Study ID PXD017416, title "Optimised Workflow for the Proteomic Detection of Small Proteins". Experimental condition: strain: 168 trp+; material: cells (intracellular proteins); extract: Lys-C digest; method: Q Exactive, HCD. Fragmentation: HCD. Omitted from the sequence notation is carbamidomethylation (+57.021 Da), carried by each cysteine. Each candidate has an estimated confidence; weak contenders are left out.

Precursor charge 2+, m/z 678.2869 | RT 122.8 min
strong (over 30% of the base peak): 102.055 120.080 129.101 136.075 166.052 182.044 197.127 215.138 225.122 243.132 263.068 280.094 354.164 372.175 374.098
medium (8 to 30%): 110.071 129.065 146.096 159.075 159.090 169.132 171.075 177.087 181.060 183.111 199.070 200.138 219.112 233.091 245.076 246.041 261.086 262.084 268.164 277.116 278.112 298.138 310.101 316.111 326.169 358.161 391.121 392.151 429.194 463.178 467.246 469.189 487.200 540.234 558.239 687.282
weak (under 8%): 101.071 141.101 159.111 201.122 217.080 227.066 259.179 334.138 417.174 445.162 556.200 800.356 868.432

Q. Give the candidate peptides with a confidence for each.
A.
1. EIELEDAFENM(ox) - 99%

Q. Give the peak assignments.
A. 102.06 [a1]; 120.08 [imm F]; 166.05 [y1]; 215.14 [a2]; 217.08 [int ED-CO]; 219.11 [int AF]; 225.12 [b2-H2O]; 227.07 [int ED-H2O]; 243.13 [b2]; 245.08 [int ED]; 262.08 [y2-H2O]; 263.07 [y2-NH3]; 277.12 [int FE]; 280.09 [y2]; 316.11 [int EDA]; 334.14 [int DAF]; 354.16 [b3-H2O]; 358.16 [int LED]; 372.18 [b3]; 391.12 [y3-H2O]; 429.19 [int LEDA]; 463.18 [int EDAF]; 467.25 [b4-H2O]; 487.20 [int ELED]; 556.20 [y4]; 800.36 [b7]

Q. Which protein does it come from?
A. Chaperonin GroEL (groEL, P28598), residues 58 to 68.